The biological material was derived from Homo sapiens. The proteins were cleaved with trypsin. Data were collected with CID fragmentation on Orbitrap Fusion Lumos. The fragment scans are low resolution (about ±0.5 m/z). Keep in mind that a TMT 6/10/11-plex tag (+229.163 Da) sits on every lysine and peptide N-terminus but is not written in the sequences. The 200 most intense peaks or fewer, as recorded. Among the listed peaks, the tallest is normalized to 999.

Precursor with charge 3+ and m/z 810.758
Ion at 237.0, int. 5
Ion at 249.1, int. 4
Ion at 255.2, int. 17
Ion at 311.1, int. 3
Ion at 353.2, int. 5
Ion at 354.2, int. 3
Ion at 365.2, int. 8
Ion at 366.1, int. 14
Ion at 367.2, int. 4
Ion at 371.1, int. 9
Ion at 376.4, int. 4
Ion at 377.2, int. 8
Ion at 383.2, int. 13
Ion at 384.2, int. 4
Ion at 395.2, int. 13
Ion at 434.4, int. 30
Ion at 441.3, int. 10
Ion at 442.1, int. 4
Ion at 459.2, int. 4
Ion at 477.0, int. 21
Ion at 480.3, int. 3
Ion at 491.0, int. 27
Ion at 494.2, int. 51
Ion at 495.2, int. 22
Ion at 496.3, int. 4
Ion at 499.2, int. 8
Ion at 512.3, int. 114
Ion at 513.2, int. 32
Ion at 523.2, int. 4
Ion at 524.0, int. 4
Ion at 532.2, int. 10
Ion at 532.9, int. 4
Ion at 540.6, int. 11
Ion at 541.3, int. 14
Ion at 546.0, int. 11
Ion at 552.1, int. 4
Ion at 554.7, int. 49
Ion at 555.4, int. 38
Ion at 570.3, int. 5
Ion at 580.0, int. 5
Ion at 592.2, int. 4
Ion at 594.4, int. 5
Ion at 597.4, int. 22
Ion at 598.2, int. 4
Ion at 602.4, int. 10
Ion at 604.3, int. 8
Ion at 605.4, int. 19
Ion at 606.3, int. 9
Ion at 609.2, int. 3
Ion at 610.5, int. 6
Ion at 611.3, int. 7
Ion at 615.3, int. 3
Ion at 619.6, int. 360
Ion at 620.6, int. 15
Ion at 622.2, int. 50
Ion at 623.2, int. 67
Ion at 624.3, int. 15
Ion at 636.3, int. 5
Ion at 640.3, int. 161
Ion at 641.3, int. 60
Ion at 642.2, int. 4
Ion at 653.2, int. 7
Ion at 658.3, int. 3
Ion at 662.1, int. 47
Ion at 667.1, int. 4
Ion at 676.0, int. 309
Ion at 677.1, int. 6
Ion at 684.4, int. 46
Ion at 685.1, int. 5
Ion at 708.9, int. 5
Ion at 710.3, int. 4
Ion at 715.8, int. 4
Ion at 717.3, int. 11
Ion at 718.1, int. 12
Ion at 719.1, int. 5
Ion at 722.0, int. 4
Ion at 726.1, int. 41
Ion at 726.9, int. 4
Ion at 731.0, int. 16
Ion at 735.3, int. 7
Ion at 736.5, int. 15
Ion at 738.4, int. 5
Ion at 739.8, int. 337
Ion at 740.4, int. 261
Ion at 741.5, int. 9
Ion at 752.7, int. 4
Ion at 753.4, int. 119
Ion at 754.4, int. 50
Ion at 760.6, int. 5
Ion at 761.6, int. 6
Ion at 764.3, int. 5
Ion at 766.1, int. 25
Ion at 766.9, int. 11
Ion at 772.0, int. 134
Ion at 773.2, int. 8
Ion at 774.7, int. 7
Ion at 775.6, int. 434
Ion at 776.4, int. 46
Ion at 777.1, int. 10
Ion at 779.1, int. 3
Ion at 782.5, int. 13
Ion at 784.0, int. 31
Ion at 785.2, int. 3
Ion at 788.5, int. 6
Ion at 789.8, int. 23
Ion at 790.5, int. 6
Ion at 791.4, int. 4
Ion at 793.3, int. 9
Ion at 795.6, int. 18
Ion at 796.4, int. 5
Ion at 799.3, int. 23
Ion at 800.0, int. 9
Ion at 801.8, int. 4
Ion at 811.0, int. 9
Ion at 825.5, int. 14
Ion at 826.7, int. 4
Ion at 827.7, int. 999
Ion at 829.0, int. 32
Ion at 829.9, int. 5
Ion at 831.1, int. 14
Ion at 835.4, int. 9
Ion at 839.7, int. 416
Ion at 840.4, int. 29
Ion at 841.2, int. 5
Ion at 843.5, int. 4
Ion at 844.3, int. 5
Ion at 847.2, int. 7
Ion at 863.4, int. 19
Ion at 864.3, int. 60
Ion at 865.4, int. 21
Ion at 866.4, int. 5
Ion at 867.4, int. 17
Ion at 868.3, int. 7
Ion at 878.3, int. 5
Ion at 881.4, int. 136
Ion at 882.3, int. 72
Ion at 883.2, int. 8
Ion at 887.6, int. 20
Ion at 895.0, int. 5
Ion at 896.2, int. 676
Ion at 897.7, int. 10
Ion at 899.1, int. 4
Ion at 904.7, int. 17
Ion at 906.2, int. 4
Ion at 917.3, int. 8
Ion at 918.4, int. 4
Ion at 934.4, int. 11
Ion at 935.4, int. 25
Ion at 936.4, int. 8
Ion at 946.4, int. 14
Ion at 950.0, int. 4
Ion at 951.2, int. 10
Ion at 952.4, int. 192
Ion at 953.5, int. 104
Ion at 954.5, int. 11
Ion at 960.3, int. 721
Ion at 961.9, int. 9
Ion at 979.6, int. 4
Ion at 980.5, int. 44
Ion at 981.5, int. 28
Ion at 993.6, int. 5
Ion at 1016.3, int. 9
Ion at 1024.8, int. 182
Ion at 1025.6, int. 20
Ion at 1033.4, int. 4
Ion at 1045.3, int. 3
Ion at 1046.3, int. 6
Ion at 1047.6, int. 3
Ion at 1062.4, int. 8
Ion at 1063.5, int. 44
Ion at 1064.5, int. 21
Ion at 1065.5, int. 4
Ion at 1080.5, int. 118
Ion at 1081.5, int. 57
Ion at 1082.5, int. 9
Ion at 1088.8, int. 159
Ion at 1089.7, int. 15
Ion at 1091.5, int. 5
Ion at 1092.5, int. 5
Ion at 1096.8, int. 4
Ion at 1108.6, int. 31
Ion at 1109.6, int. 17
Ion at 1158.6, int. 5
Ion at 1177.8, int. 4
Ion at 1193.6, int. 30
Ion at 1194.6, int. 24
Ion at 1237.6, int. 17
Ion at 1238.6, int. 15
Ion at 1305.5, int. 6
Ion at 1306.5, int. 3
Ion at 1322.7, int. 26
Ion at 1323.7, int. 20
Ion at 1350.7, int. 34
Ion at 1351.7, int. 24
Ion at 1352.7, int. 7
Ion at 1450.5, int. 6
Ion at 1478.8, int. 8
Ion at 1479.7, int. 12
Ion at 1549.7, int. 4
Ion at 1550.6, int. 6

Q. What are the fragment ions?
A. [(512.3, "y4+"), (640.3, "y5+"), (753.4, "y6+"), (881.4, "y7+"), (952.4, "y8+"), (1080.5, "y9+"), (1193.6, "y10+"), (597.4, "y10++"), (1322.7, "y11+"), (662.1, "y11++"), (726.1, "y12++"), (434.4, "b5++"), (980.5, "b6+"), (491.0, "b6++"), (1108.6, "b7+"), (554.7, "b7++"), (619.6, "b8++"), (1350.7, "b9+"), (676.0, "b9++"), (739.8, "b10++"), (775.6, "b11++"), (839.7, "b12++"), (896.2, "b13++"), (960.3, "b14++"), (1024.8, "b15++"), (1088.8, "b16++"), (772.0, "b17+++"), (494.2, "y4-H2O+"), (622.2, "y5-H2O+"), (623.2, "y5-NH3+"), (864.3, "y7-NH3+"), (935.4, "y8-NH3+"), (1063.5, "y9-NH3+"), (513.2, "y4+ isotope"), (624.3, "y5-NH3+ isotope"), (641.3, "y5+ isotope"), (754.4, "y6+ isotope"), (865.4, "y7-NH3+ isotope"), (882.3, "y7+ isotope"), (936.4, "y8-NH3+ isotope"), (953.5, "y8+ isotope"), (981.5, "b6+ isotope"), (1064.5, "y9-NH3+ isotope"), (1081.5, "y9+ isotope"), (1109.6, "b7+ isotope"), (1194.6, "y10+ isotope"), (1323.7, "y11+ isotope"), (1351.7, "b9+ isotope")]

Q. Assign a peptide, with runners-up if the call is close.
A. LHEEEIQELQAQIQEQHV, probability 99%

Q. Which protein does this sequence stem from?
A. Vimentin (VIM, P08670), residues 237 to 254.

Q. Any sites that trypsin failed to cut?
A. No missed sites.

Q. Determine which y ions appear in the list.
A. y4, y5, y6, y7, y8, y9, y10, y11 and y12.